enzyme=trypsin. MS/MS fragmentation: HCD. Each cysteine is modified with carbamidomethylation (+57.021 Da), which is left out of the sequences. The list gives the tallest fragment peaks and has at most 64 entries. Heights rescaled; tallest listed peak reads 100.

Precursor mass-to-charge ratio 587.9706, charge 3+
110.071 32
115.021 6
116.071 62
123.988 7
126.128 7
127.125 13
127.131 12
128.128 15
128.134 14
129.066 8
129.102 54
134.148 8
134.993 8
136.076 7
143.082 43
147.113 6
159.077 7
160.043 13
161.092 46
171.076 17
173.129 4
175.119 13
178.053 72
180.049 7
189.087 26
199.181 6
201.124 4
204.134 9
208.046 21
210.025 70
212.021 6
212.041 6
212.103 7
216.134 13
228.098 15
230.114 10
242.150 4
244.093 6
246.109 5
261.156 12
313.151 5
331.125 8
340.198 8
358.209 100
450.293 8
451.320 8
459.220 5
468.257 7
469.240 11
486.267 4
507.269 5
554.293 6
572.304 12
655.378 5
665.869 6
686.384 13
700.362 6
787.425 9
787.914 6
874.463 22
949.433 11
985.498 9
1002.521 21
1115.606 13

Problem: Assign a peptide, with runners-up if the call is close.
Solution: STGADSKIQSTVTQPGGK (confidence 0.99)

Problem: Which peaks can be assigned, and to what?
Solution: 147.113 = y1 | 204.134 = y2 | 261.156 = y3 | 358.209 = y4 | 486.267 = y5 | 686.384 = y7 | 787.425 = y8 | 874.463 = y9 | 1002.521 = y10 | 1115.606 = y11 | 665.869 = y13 2+ | 189.087 = b2 | 246.109 = b3 | 129.102 = y1-H2O | 340.198 = y4-H2O | 469.240 = y5-NH3 | 985.498 = y10-NH3 | 171.076 = b2-H2O | 228.098 = b3-H2O | 161.092 = a2 | 212.103 = int PGG | 230.114 = int TGA | 244.093 = int GAD | 331.125 = int GADS

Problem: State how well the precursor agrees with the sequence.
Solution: Error in ppm: -0.3 (calculated m/z 587.9708).

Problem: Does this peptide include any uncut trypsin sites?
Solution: Number missed: 1, directly after K7.